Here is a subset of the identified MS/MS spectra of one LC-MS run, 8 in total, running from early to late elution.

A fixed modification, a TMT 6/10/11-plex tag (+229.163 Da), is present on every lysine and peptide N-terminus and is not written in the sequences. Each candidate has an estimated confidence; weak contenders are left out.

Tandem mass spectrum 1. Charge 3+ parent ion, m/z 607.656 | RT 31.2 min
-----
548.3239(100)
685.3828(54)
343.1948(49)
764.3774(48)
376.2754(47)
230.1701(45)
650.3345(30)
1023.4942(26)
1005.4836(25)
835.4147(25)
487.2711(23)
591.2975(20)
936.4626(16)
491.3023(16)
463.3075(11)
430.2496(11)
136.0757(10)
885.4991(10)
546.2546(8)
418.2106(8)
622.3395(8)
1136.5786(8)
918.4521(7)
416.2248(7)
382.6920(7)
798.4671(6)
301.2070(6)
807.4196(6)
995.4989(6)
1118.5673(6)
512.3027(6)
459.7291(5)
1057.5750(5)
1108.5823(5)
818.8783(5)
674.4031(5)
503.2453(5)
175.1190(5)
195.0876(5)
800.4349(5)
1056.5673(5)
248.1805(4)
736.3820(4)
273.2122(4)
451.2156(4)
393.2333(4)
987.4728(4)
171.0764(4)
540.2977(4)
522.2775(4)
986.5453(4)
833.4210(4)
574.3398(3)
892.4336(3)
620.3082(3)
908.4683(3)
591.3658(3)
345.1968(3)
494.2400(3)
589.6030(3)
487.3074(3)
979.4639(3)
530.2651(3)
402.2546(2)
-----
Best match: AEGYNATSIHGDK [0.99]
Fragment assignments: 136.0757 -> imm Y; 195.0876 -> int. HG; 230.1701 -> tag ion; 273.2122 -> a1; 301.2070 -> b1; 343.1948 -> y4^2+; 376.2754 -> y1; 402.2546 -> a2; 430.2496 -> b2; 487.2711 -> b3; 491.3023 -> y2; 548.3239 -> y3; 622.3395 -> a4; 650.3345 -> b4; 685.3828 -> y4; 736.3820 -> a5; 764.3774 -> b5; 798.4671 -> y5; 807.4196 -> a6; 835.4147 -> b6; 885.4991 -> y6; 908.4683 -> a7; 918.4521 -> b7-18; 936.4626 -> b7; 986.5453 -> y7; 995.4989 -> a8; 1005.4836 -> b8-18; 1023.4942 -> b8; 1057.5750 -> y8; 1108.5823 -> a9; 1118.5673 -> b9-18; 1136.5786 -> b9

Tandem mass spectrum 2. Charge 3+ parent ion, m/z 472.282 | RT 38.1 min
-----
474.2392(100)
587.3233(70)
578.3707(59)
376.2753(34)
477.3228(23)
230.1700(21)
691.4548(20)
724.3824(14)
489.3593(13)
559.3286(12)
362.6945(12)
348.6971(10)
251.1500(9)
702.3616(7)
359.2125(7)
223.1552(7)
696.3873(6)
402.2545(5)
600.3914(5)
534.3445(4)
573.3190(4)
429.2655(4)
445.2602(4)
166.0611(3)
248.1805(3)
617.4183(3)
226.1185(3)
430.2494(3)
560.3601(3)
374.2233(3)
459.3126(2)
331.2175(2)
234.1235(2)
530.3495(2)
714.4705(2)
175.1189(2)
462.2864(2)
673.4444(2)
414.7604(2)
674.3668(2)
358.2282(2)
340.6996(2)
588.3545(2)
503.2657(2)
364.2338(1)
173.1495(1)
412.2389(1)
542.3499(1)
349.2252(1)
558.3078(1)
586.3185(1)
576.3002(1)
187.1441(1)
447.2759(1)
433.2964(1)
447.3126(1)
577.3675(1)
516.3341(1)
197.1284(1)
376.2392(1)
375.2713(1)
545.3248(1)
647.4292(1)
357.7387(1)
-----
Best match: EDIHITTK [0.99]
Fragment assignments: 223.1552 -> int. IH-28; 230.1700 -> tag ion; 251.1500 -> int. IH; 331.2175 -> a1; 359.2125 -> b1; 362.6945 -> b4^2+; 364.2338 -> int. IHI; 376.2753 -> y1; 414.7604 -> y5^2+; 459.3126 -> y2-18; 474.2392 -> b2; 477.3228 -> y2; 559.3286 -> a3; 560.3601 -> y3-18; 578.3707 -> y3; 587.3233 -> b3; 673.4444 -> y4-18; 691.4548 -> y4; 696.3873 -> a4; 724.3824 -> b4

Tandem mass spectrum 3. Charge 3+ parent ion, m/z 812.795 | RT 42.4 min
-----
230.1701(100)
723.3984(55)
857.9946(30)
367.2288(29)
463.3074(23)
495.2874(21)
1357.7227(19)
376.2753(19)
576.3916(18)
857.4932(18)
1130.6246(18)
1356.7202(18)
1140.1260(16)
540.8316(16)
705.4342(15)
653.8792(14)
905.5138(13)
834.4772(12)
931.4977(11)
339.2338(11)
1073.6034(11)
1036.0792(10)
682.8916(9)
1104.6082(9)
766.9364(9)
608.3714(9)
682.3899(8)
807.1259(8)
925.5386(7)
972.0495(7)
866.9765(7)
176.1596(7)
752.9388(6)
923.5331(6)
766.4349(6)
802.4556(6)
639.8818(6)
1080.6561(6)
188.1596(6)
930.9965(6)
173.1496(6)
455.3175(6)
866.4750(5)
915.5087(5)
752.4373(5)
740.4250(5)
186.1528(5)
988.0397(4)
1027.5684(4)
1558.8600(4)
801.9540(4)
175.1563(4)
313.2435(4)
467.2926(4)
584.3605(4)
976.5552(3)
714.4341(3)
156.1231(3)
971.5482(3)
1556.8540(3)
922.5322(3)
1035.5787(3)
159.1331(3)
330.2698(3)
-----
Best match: HQLDKPEGPAAEELSK [0.99]
Fragment assignments: 230.1701 -> tag ion; 339.2338 -> a1; 367.2288 -> b1; 376.2753 -> y1; 455.3175 -> int. KP; 463.3074 -> y2; 467.2926 -> a2; 495.2874 -> b2; 540.8316 -> b5^2+; 576.3916 -> y3; 584.3605 -> int. KPE; 608.3714 -> b3; 653.8792 -> b7^2+; 682.3899 -> b8^2+; 682.8916 -> b8^2+ isotope; 705.4342 -> y4; 714.4341 -> int. QLDK; 723.3984 -> b4; 766.4349 -> b10^2+; 766.9364 -> b10^2+ isotope; 801.9540 -> b11^2+; 802.4556 -> b11^2+ isotope; 807.1259 -> precursor-17^3+; 834.4772 -> y5; 857.4932 -> y12^2+; 857.9946 -> y12^2+ isotope; 866.4750 -> b12^2+; 866.9765 -> b12^2+ isotope; 905.5138 -> y6; 930.9965 -> b13^2+; 931.4977 -> b13^2+ isotope; 971.5482 -> y14^2+; 972.0495 -> y14^2+ isotope; 976.5552 -> y7; 1035.5787 -> y15^2+; 1073.6034 -> y8; 1080.6561 -> b5; 1130.6246 -> y9; 1356.7202 -> y11; 1357.7227 -> y11 isotope

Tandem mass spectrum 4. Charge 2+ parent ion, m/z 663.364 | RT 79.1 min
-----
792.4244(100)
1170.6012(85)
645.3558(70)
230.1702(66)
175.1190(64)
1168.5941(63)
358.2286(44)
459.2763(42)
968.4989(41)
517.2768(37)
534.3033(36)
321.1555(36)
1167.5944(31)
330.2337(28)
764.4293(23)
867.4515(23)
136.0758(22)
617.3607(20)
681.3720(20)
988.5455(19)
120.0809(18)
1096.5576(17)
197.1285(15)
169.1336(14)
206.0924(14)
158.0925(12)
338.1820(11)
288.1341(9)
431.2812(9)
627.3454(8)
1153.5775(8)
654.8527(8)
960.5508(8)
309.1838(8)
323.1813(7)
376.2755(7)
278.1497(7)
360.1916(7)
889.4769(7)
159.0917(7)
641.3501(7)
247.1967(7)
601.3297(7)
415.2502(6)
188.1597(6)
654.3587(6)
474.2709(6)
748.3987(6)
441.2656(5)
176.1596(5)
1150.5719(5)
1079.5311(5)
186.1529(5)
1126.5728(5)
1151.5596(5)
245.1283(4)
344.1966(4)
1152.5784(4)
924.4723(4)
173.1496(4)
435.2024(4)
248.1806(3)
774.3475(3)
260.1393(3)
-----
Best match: QTWFPVYR [0.99]
Fragment assignments: 120.0809 -> imm F; 136.0758 -> imm Y; 158.0925 -> y1-17; 159.0917 -> imm W; 169.1336 -> int. PV-28; 175.1190 -> y1; 197.1285 -> int. PV; 230.1702 -> tag ion; 245.1283 -> int. FP; 260.1393 -> int. TW-28; 288.1341 -> int. TW; 321.1555 -> y2-17; 330.2337 -> a1; 338.1820 -> y2; 344.1966 -> int. FPV; 358.2286 -> b1; 360.1916 -> int. PVY; 431.2812 -> a2; 435.2024 -> int. TWF; 441.2656 -> b2-18; 459.2763 -> b2; 517.2768 -> y4-17; 534.3033 -> y4; 617.3607 -> a3; 627.3454 -> b3-18; 645.3558 -> b3; 654.3587 -> precursor-18^2+; 654.8527 -> precursor-17^2+; 681.3720 -> y5; 764.4293 -> a4; 792.4244 -> b4; 867.4515 -> y6; 889.4769 -> b5; 960.5508 -> a6; 968.4989 -> y7; 988.5455 -> b6

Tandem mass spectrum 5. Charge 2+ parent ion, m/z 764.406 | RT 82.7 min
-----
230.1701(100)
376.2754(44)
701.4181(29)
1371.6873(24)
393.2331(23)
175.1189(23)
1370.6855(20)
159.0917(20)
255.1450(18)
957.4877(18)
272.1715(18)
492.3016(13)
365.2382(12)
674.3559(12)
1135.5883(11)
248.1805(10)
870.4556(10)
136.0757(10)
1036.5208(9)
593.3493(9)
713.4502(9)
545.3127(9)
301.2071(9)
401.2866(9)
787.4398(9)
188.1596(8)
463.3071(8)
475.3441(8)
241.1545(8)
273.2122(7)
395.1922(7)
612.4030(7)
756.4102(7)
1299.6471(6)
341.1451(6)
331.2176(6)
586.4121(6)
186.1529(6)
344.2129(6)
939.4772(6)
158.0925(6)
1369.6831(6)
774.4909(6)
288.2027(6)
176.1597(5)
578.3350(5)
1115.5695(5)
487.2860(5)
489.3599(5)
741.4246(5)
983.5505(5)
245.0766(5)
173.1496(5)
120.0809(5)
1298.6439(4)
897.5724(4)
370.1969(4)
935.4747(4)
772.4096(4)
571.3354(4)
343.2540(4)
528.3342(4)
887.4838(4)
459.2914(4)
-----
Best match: YVTYNSWLPR [0.90]
Fragment assignments: 136.0757 -> imm Y; 158.0925 -> y1-17; 159.0917 -> imm W; 175.1189 -> y1; 230.1701 -> tag ion; 255.1450 -> y2-17; 272.1715 -> y2; 365.2382 -> a1; 393.2331 -> b1; 492.3016 -> b2; 571.3354 -> y4; 593.3493 -> b3; 756.4102 -> b4; 772.4096 -> y6; 870.4556 -> b5; 935.4747 -> y7; 939.4772 -> b6-18; 957.4877 -> b6; 1036.5208 -> y8; 1135.5883 -> y9

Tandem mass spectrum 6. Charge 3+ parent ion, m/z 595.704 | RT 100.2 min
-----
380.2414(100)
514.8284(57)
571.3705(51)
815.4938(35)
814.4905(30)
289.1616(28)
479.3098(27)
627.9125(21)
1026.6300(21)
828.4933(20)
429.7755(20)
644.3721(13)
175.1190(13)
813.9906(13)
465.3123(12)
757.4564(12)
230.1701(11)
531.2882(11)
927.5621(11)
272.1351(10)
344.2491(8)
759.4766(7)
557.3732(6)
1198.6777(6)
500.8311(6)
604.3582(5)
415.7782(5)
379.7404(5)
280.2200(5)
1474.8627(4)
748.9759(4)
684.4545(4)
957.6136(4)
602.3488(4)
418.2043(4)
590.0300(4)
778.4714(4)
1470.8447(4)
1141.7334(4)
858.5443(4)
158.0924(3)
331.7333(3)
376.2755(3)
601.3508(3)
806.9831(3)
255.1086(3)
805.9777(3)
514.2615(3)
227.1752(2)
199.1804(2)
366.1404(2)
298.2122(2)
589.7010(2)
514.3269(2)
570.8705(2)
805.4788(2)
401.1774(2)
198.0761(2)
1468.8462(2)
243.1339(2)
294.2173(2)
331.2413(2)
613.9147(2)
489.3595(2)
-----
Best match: KGDVVALLLENR [0.99]
Fragment assignments: 158.0924 -> y1-17; 175.1190 -> y1; 199.1804 -> int. LL-28; 227.1752 -> int. LL; 230.1701 -> tag ion; 243.1339 -> int. LE; 272.1351 -> y2-17; 289.1616 -> y2; 294.2173 -> b1^2+; 298.2122 -> int. ALL; 380.2414 -> b3^2+; 401.1774 -> y3-17; 418.2043 -> y3; 429.7755 -> b4^2+; 479.3098 -> b5^2+; 514.2615 -> y4-17; 514.8284 -> b6^2+; 531.2882 -> y4; 571.3705 -> b7^2+; 589.7010 -> precursor-18^3+; 590.0300 -> precursor-17^3+; 627.9125 -> b8^2+; 644.3721 -> y5; 684.4545 -> b9^2+; 748.9759 -> b10^2+; 757.4564 -> y6; 759.4766 -> b3; 828.4933 -> y7; 858.5443 -> b4; 927.5621 -> y8; 957.6136 -> b5; 1026.6300 -> y9; 1141.7334 -> b7; 1198.6777 -> y11

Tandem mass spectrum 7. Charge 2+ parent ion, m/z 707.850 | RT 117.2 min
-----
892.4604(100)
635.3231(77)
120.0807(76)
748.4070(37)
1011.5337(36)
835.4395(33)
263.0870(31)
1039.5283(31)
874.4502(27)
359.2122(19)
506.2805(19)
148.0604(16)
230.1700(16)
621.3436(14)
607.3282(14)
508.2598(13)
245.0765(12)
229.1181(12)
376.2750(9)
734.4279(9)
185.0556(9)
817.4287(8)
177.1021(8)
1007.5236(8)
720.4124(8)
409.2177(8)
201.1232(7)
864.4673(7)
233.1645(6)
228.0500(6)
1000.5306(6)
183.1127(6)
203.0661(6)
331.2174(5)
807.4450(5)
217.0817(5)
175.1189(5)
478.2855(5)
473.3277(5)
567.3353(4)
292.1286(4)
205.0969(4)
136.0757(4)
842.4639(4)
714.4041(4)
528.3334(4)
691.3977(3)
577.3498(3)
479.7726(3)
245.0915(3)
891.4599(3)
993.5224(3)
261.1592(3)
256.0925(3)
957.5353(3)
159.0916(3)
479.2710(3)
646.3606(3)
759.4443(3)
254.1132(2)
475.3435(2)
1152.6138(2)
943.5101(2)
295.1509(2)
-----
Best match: EFELSGFLDE [0.99]
Fragment assignments: 120.0807 -> imm F; 148.0604 -> y1; 177.1021 -> int. GF-28; 183.1127 -> int. LS-18; 201.1232 -> int. LS; 205.0969 -> int. GF; 229.1181 -> int. LD; 230.1700 -> tag ion; 233.1645 -> int. FL-28; 245.0765 -> y2-18; 261.1592 -> int. FL; 263.0870 -> y2; 292.1286 -> int. SGF; 331.2174 -> a1; 359.2122 -> b1; 478.2855 -> a2; 506.2805 -> b2; 607.3282 -> a3; 635.3231 -> b3; 720.4124 -> a4; 748.4070 -> b4; 807.4450 -> a5; 817.4287 -> b5-18; 835.4395 -> b5; 864.4673 -> a6; 874.4502 -> b6-18; 892.4604 -> b6; 1011.5337 -> a7; 1039.5283 -> b7; 1152.6138 -> b8

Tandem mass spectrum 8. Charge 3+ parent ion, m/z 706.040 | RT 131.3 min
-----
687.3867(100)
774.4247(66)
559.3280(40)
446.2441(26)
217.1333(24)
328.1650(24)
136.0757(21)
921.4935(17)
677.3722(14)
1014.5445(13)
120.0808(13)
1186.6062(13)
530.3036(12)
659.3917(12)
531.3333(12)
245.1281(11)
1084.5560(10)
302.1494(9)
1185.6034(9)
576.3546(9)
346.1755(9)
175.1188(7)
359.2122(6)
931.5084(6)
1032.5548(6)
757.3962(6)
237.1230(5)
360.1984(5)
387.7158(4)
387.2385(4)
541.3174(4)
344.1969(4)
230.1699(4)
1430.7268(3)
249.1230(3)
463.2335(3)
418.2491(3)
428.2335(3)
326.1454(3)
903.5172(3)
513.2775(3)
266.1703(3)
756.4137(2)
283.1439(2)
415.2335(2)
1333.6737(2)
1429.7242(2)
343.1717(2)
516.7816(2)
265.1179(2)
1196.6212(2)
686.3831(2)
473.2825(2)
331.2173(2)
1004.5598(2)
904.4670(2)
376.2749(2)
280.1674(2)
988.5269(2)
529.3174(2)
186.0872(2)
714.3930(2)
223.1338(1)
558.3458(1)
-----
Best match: ESIQPFTYFPFGLGQR [0.99]
Fragment assignments: 120.0808 -> imm F; 136.0757 -> imm Y; 175.1188 -> y1; 186.0872 -> int. GQ; 217.1333 -> int. PF-28; 230.1699 -> tag ion; 237.1230 -> int. TY-28; 245.1281 -> int. PF; 249.1230 -> int. FT; 265.1179 -> int. TY; 302.1494 -> int. PFG; 328.1650 -> int. PFT-18; 331.2173 -> a1; 343.1717 -> y3-17; 346.1755 -> int. PFT; 359.2122 -> b1; 360.1984 -> y3; 387.7158 -> y7^2+; 415.2335 -> int. PFGL; 418.2491 -> a2; 428.2335 -> b2-18; 446.2441 -> b2; 473.2825 -> y4; 513.2775 -> y5-17; 530.3036 -> y5; 531.3333 -> a3; 541.3174 -> b3-18; 559.3280 -> b3; 659.3917 -> a4; 677.3722 -> y6; 687.3867 -> b4; 757.3962 -> y7-17; 774.4247 -> y7; 903.5172 -> a6; 904.4670 -> y8-17; 921.4935 -> y8; 931.5084 -> b6; 1004.5598 -> a7; 1014.5445 -> b7-18; 1032.5548 -> b7; 1084.5560 -> y9; 1185.6034 -> y10; 1186.6062 -> y10 isotope; 1429.7242 -> y12; 1430.7268 -> y12 isotope

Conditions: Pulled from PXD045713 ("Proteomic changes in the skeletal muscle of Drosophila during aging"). Sampled organism(s): Drosophila melanogaster. Conditions of this sample: run type: fraction series; strain: w1118; material: thorax (skeletal muscle), male; mixed conditions: age 1 week and 8 weeks; fraction: 9. The enzyme used for digestion was trypsin. Recorded with HCD fragmentation (instrument: Orbitrap Fusion).